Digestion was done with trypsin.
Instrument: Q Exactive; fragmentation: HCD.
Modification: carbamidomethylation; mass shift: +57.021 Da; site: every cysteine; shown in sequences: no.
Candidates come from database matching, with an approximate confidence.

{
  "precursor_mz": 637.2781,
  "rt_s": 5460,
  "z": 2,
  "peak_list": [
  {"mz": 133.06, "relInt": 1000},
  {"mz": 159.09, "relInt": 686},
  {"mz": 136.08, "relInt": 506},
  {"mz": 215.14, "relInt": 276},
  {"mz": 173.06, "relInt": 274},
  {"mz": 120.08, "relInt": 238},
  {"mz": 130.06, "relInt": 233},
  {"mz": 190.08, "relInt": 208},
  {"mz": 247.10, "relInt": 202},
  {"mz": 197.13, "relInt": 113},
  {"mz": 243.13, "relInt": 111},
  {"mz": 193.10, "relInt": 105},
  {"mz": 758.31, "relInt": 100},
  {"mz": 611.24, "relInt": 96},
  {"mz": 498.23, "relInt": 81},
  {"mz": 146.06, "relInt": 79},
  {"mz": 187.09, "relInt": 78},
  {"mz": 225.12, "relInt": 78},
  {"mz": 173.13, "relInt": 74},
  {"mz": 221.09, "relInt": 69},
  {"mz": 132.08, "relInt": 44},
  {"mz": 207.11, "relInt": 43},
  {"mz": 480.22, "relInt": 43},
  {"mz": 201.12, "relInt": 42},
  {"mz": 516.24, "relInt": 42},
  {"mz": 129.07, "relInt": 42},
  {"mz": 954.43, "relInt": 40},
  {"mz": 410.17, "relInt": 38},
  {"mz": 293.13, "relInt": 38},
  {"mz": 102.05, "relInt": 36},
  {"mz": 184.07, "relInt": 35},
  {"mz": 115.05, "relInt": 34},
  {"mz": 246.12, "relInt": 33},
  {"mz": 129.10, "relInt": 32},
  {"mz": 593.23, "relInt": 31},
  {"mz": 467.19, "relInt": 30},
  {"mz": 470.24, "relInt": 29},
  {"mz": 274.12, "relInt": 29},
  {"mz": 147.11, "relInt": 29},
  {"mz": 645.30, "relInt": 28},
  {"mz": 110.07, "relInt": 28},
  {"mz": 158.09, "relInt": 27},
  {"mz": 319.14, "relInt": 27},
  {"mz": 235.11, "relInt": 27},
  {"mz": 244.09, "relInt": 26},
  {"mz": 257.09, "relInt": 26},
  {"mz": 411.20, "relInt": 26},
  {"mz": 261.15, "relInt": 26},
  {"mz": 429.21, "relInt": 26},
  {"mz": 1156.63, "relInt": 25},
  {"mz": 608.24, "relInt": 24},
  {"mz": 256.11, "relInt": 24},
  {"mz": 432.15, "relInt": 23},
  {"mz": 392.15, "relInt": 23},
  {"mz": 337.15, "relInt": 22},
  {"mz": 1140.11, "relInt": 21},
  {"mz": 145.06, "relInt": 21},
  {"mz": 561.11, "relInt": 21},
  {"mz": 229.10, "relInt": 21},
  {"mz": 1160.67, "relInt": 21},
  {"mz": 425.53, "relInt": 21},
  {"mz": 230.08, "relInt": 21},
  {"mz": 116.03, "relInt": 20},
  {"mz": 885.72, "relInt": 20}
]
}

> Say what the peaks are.
133.06 y1 +N, 190.08 y2 +G, 247.10 y3 +G, 410.17 y4 +Y, 467.19 y5 +G, 611.24 y7 +GS, 758.31 y8 +F, 243.13 b2 +EI, 429.21 b3 +W, 516.24 b4 +S, 115.05 y1-H2O, 116.03 y1-NH3, 173.06 y2-NH3, 230.08 y3-NH3, 392.15 y4-H2O, 593.23 y7-H2O, 225.12 b2-H2O, 411.20 b3-H2O, 498.23 b4-H2O, 645.30 b5-H2O, 102.05 a1, 215.14 a2, 145.06 int GS, 193.10 int GY-CO, 207.11 int SF-CO, 221.09 int GY, 235.11 int SF, 246.12 int WS-CO, 256.11 int WS-H2O, 274.12 int WS, 120.08 Imm-F, 136.08 Imm-Y, 159.09 Imm-W

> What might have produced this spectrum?
EIWSFGSGYGGN
Probability: 99%
Could also be: none found

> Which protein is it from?
Phosphoenolpyruvate carboxykinase [GTP] (bma-pck-1, A0A0J9XT10), residues 297 to 308; it is shared, with other genes numbering 2.

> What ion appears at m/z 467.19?
Assignment for m/z 467.19: y5, i.e. the last 5 residues (GYGGN), charge 1+.